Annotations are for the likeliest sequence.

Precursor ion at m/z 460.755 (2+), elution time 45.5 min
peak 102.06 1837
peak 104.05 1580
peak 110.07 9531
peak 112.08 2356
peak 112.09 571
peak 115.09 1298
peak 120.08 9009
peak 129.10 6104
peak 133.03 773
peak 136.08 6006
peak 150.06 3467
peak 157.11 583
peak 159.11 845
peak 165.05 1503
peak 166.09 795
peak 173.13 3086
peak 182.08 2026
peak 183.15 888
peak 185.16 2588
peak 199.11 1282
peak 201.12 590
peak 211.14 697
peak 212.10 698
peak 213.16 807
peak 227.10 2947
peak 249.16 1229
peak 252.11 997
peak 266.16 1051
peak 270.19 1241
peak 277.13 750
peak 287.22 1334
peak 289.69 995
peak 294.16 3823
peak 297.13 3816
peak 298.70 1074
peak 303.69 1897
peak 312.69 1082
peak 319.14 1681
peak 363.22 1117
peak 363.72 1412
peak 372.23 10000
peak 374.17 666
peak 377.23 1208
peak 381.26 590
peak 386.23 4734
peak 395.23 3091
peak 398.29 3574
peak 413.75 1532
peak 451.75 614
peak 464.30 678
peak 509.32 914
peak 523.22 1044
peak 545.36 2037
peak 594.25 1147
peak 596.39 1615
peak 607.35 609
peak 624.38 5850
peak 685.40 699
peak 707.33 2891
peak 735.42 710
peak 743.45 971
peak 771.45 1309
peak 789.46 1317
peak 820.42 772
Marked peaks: 150.06 (y_1 +M); 297.13 (y_2 +F); 523.22 (y_4 +PE); 270.19 (b_2 +RL); 398.29 (b_3 +K); 624.38 (b_5 +PE); 312.69 (b_5(2+)); 771.45 (b_6 +F); 386.23 (b_6(2+)); 381.26 (b_3-NH3); 607.35 (b_5-NH3); 303.69 (b_5-H2O(2+)); 377.23 (b_6-H2O(2+)); 596.39 (a_5); 743.45 (a_6); 451.75 (p-H2O(2+)); 374.17 (PEF internal); 102.06 (immonium E); 104.05 (immonium M); 112.09 (immonium R-NH3); 120.08 (immonium F)
Call: RLKPEFM
Reliability: fairly confident
Theoretical neutral mass: 919.4950 Da; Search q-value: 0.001; Neutral mass: 919.495 Da; Peptide ends: one end was not made by the enzyme; Stretches of unproven order: R1-L2, P4-E5

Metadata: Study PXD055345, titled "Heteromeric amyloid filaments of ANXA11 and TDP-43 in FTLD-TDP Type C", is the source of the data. The sample was obtained from Homo sapiens. The sample: material: prefrontal cortex, sarkosyl-insoluble filament extract; clinical group: FTLD-TDP type C; extract: sarkosyl-insoluble, chymotrypsin digest; fraction: 4. The protease used was chymotrypsin. Instrument and fragmentation method: Q Exactive Plus, HCD.